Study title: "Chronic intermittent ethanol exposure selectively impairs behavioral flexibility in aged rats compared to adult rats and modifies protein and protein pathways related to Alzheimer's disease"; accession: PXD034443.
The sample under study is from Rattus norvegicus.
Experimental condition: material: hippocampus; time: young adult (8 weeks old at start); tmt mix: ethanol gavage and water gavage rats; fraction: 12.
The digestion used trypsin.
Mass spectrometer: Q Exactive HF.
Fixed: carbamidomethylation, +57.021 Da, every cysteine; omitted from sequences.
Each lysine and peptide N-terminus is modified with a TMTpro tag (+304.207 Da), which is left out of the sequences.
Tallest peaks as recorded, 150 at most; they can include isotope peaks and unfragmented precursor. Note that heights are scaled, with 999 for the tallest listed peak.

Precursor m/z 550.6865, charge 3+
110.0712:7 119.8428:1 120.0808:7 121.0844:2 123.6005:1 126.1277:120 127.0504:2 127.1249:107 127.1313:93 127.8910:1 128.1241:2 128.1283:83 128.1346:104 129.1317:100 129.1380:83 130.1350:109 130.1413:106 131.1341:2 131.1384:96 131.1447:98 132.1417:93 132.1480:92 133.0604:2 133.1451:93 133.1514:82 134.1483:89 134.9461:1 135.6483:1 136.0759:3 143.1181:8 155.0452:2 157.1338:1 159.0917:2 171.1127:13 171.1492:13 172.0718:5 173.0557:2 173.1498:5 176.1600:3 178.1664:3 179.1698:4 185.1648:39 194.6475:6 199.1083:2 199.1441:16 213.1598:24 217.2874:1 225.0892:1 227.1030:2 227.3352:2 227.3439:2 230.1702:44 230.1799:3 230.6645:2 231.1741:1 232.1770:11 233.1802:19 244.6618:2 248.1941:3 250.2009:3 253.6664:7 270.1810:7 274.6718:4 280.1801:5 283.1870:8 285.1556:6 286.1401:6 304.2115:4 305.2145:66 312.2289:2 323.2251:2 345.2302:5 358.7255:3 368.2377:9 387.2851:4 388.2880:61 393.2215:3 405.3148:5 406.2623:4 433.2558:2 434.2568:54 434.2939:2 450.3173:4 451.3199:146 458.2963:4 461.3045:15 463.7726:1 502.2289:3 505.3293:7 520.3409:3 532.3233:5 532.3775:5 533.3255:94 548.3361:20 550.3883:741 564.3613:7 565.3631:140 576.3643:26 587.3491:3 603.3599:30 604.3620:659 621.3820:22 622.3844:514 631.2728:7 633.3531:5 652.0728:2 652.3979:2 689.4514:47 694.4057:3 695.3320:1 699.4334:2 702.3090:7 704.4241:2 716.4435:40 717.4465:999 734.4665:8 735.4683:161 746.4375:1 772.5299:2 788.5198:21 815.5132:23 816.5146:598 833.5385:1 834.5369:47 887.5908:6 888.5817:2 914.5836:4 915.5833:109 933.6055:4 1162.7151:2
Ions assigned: 451.32 [y1 +K], 565.36 [y2 +N], 283.19 [y2^2], 622.38 [y3 +G], 735.47 [y4 +L], 368.24 [y4^2], 834.54 [y5 +V], 933.61 [y6 +V], 434.26 [b1 +E], 533.33 [b2 +V], 604.36 [b3 +A], 717.45 [b4 +I], 816.51 [b5 +V], 915.58 [b6 +V], 434.29 [y1-17], 548.34 [y2-17], 274.67 [y2-17^2], 699.43 [b4-18], 406.26 [a1], 505.33 [a2], 576.36 [a3], 689.45 [a4], 788.52 [a5], 887.59 [a6], 143.12 [int. VA-28], 171.11 [int. VA], 171.15 [int. VV-28], 172.07 [int. GN], 185.16 [int. IV-28], 199.14 [int. VV], 213.16 [int. IV], 270.18 [int. VLG], 285.16 [int. LGN], 312.23 [int. IVV], 305.21 [tag ion], 126.13 [tag reporter], 127.12 [tag reporter], 127.13 [tag reporter], 128.12 [tag reporter], 128.13 [tag reporter], 128.13 [tag reporter], 129.13 [tag reporter], 129.14 [tag reporter], 130.14 [tag reporter], 130.14 [tag reporter], 131.13 [tag reporter], 131.14 [tag reporter], 131.14 [tag reporter], 132.14 [tag reporter], 132.15 [tag reporter], 133.15 [tag reporter], 133.15 [tag reporter], 134.15 [tag reporter]
Ranking:
1. EVAIVVLGNK	firm
Theoretical neutral mass: 1649.0373 Da; Explained intensity: 82%; Backbone bonds with an ion: 9 of 9; Neutral mass: 1649.038 Da; Order not fixed by the main ion series: none